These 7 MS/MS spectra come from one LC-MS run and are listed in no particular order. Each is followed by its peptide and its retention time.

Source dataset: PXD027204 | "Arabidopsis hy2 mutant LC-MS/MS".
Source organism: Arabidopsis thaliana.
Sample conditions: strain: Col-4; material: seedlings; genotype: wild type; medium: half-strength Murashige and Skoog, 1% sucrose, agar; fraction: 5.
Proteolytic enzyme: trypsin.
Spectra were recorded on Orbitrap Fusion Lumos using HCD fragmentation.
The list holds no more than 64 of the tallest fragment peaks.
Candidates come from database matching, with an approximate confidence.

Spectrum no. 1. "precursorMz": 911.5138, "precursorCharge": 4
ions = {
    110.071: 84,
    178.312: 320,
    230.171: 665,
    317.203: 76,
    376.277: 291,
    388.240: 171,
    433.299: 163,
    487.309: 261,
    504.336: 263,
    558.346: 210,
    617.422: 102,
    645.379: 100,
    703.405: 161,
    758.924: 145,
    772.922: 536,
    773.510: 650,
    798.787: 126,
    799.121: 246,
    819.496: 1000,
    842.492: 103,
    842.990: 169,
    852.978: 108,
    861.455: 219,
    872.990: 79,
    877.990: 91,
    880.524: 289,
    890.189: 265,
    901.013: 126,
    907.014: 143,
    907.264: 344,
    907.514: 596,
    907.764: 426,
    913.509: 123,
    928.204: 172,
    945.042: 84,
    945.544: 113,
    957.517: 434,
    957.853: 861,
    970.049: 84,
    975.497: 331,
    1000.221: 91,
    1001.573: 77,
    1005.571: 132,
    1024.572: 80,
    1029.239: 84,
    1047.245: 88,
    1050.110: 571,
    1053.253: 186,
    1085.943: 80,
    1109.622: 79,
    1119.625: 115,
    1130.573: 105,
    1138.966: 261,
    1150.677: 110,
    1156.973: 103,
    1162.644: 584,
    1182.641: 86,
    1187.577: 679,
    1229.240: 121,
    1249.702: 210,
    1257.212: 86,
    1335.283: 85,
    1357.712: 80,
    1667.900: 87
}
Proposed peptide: [+229.1629]-SAVASSENPDK[+229.1629]PIALAVERPTYDGVIAGK[+229.1629] (confidence 0.99)
Fragment ions:
* 230.17 = whole tag
* 317.20 = b1
* 376.28 = y1
* 388.24 = b2
* 433.30 = y2
* 487.31 = b3
* 504.34 = y3
* 558.35 = b4
* 617.42 = y4
* 645.38 = b5
* 703.41 = y11^2
* 758.92 = y12-18^2
* 772.92 = b11^2
* 773.51 = y6
* 798.79 = b19^3
* 799.12 = b19^3 iso1
* 819.50 = y19^3
* 852.98 = y14^2
* 861.46 = b7
* 877.99 = b13^2
* 890.19 = y21^3
* 901.01 = y15-17^2
* 907.01 = precursor-18^4
* 907.26 = precursor-17^4
* 907.51 = precursor-17^4 iso1
* 907.76 = precursor-17^4 iso2
* 913.51 = b14^2
* 928.20 = y22^3
* 945.04 = y16^2
* 945.54 = y16^2 iso1
* 957.52 = b23^3
* 957.85 = b23^3 iso1
* 970.05 = b15^2
* 975.50 = b8
* 1000.22 = y24^3
* 1005.57 = b16^2
* 1029.24 = y25^3
* 1047.25 = b26^3
* 1050.11 = y18^2
* 1085.94 = y27^3
* 1109.62 = y28^3
* 1119.63 = b18^2
* 1187.58 = b10
* 1249.70 = y10
tR = 80.5 min

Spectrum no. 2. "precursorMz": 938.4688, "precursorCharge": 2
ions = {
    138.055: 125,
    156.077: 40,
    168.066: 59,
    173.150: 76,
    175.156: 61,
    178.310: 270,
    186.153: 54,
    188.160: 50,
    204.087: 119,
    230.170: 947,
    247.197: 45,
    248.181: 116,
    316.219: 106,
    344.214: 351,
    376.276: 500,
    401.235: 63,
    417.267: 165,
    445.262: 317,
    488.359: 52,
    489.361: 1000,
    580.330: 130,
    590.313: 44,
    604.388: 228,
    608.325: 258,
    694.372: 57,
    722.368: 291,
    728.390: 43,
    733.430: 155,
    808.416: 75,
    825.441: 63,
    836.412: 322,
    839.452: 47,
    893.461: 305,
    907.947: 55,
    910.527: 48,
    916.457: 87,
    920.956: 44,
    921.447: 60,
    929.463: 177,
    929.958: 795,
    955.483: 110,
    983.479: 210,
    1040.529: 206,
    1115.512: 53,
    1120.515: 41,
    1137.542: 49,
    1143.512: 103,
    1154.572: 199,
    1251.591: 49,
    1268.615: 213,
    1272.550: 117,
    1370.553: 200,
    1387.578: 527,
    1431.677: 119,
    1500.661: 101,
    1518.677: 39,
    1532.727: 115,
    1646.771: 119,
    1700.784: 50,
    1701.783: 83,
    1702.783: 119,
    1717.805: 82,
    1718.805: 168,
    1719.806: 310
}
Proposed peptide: [+229.1629]-NTYNNFC[+57.0215]EDLK[+229.1629] (confidence 0.99)
Fragment ions:
* 230.17 = whole tag
* 316.22 = a1
* 344.21 = b1
* 376.28 = y1
* 417.27 = a2
* 445.26 = b2
* 489.36 = y2
* 580.33 = a3
* 590.31 = b3-18
* 604.39 = y3
* 608.33 = b3
* 694.37 = a4
* 722.37 = b4
* 733.43 = y4
* 808.42 = a5
* 836.41 = b5
* 893.46 = y5
* 929.46 = precursor-18^2
* 929.96 = precursor-17^2
* 955.48 = a6
* 983.48 = b6
* 1040.53 = y6
* 1115.51 = a7
* 1137.54 = y7-17
* 1143.51 = b7
* 1154.57 = y7
* 1251.59 = y8-17
* 1268.62 = y8
* 1272.55 = b8
* 1370.55 = b9-17
* 1387.58 = b9
* 1431.68 = y9
* 1500.66 = b10
* 1532.73 = y10
tR = 66.1 min

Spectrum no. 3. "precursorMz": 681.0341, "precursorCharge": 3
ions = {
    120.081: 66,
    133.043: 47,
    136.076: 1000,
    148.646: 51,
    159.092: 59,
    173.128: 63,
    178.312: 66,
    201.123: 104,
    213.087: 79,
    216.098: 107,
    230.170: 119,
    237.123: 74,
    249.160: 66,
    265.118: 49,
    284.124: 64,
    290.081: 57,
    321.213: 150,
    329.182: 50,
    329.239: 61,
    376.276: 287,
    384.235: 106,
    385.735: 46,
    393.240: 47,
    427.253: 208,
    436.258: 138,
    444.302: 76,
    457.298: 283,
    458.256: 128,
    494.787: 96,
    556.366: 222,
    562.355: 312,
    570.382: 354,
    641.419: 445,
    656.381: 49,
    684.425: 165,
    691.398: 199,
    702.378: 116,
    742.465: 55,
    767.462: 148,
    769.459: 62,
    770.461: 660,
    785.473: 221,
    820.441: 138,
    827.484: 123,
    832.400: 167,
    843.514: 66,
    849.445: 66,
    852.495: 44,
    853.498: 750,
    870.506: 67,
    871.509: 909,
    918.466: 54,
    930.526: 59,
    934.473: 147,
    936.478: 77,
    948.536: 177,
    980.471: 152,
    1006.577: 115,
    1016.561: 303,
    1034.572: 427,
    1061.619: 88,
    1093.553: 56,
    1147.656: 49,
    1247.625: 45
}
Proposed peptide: [+229.1629]-NLVQTYLC[+57.0215]EEWK[+229.1629] (confidence 0.99)
Fragment ions:
* 133.04 = imm. C(cam)
* 136.08 = imm. Y
* 159.09 = imm. W
* 230.17 = whole tag
* 329.18 = int VQT
* 376.28 = y1
* 457.30 = b2
* 556.37 = b3
* 562.36 = y2
* 684.43 = b4
* 691.40 = y3
* 767.46 = b5-18
* 785.47 = b5
* 820.44 = y4
* 849.45 = y11^2
* 930.53 = b6-18
* 948.54 = b6
* 980.47 = y5
* 1061.62 = b7
* 1093.55 = y6
tR = 98.5 min

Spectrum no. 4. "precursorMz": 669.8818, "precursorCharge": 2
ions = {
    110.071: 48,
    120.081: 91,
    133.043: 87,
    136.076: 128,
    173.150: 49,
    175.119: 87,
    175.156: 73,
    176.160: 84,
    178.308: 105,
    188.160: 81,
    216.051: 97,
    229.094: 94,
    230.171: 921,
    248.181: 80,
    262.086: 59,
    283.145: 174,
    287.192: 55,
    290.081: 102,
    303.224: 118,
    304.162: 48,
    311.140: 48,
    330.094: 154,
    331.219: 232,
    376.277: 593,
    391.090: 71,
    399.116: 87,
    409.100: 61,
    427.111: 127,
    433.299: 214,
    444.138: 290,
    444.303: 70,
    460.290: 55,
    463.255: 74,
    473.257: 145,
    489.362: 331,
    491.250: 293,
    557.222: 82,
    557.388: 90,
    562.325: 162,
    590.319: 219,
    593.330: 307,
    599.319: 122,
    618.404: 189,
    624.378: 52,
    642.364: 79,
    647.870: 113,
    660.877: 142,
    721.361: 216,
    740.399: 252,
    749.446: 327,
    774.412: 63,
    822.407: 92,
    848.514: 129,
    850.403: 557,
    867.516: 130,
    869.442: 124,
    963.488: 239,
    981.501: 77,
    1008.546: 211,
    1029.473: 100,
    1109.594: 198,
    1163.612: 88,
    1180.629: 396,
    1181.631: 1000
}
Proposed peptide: [+229.1629]-TC[+57.0215]VMEIK[+229.1629] (confidence 0.99)
Fragment ions:
* 133.04 = imm. C(cam)
* 230.17 = whole tag
* 303.22 = a1
* 331.22 = b1
* 376.28 = y1
* 463.26 = a2
* 489.36 = y2
* 491.25 = b2
* 562.33 = a3
* 590.32 = b3
* 618.40 = y3
* 660.88 = precursor-18^2
* 721.36 = b4
* 749.45 = y4
* 822.41 = a5
* 848.51 = y5
* 850.40 = b5
* 963.49 = b6
* 1008.55 = y6
tR = 53.2 min

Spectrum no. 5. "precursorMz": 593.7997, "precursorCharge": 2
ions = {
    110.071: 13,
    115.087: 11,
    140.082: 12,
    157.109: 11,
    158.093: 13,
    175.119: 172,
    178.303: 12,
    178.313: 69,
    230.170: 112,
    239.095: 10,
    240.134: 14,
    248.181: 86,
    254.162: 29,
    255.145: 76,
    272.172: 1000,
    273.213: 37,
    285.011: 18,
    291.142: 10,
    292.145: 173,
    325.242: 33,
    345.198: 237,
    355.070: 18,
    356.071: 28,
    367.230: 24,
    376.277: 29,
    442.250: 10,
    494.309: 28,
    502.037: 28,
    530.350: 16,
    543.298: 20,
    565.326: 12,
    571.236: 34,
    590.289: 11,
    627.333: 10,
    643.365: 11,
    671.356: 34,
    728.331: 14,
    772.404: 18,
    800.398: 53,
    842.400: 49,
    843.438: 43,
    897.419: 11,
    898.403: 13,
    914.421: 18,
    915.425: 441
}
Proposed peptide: [+229.1629]-DPTQEDPR (confidence 0.99)
Fragment ions:
* 157.11 = y1-18
* 158.09 = y1-17
* 175.12 = y1
* 230.17 = whole tag
* 254.16 = y2-18
* 255.15 = y2-17
* 272.17 = y2
* 345.20 = b1
* 442.25 = b2
* 543.30 = b3
* 571.24 = int PTQED
* 643.37 = a4
* 671.36 = b4
* 772.40 = a5
* 800.40 = b5
* 842.40 = y7
* 897.42 = b6-18
* 898.40 = b6-17
* 915.43 = b6
tR = 12.8 min

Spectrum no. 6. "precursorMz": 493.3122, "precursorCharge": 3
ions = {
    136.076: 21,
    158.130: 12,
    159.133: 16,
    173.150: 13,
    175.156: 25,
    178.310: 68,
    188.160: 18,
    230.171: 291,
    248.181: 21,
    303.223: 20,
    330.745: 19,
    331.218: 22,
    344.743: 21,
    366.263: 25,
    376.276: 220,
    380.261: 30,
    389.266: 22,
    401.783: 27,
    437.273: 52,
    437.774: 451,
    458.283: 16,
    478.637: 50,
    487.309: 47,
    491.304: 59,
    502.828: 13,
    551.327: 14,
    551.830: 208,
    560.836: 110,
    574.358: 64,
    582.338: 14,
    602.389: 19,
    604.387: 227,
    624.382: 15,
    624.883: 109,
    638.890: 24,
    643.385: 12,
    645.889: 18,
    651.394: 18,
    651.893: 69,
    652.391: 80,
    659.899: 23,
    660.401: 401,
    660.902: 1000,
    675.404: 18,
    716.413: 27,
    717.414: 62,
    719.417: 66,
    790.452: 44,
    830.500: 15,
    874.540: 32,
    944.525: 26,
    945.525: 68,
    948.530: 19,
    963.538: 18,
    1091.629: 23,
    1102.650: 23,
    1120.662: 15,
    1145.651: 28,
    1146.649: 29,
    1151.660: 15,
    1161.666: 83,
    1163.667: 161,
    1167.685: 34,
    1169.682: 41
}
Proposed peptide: [+229.1629]-TK[+229.1629]ADIDK[+229.1629] (confidence 0.99)
Fragment ions:
* 230.17 = whole tag
* 303.22 = a1
* 331.22 = b1
* 344.74 = b2^2
* 376.28 = y1
* 380.26 = b3^2
* 437.77 = b4^2
* 487.31 = precursor-18^3
* 491.30 = y2
* 551.83 = b6^2
* 574.36 = y6^2
* 604.39 = y3
* 719.42 = y4
* 790.45 = y5
* 874.54 = b4
* 1102.65 = b6
tR = 30.3 min

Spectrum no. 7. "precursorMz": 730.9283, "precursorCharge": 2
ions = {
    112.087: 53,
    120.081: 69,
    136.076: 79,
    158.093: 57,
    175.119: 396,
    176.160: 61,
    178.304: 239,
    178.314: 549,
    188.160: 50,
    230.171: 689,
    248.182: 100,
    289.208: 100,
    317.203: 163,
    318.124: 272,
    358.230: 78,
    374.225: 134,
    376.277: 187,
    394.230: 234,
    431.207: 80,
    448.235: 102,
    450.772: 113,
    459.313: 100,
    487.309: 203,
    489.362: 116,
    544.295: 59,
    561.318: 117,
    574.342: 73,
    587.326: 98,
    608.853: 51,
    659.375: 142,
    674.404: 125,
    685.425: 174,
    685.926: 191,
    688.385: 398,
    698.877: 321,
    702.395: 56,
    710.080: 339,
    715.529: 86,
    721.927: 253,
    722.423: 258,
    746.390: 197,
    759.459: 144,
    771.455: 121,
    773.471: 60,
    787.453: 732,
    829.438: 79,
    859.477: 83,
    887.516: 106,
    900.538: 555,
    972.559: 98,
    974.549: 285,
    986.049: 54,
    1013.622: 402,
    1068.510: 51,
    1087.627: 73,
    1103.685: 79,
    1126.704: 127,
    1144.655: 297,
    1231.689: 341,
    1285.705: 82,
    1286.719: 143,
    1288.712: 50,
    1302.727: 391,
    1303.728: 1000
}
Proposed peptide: [+229.1629]-SGISNVILIC[+57.0215]R (confidence 0.99)
Fragment ions:
* 112.09 = imm. R-17
* 158.09 = y1-17
* 175.12 = y1
* 230.17 = whole tag
* 289.21 = a1
* 317.20 = b1
* 318.12 = y2-17
* 374.23 = b2
* 431.21 = y3-17
* 448.24 = y3
* 459.31 = a3
* 487.31 = b3
* 544.30 = y4-17
* 561.32 = y4
* 574.34 = b4
* 674.40 = y5
* 688.39 = b5
* 721.93 = precursor-18^2
* 722.42 = precursor-18^2 iso1
* 759.46 = a6
* 773.47 = y6
* 787.45 = b6
* 887.52 = y7
* 900.54 = b7
* 974.55 = y8
* 1013.62 = b8
* 1087.63 = y9
* 1126.70 = b9
* 1144.66 = y10
tR = 72.3 min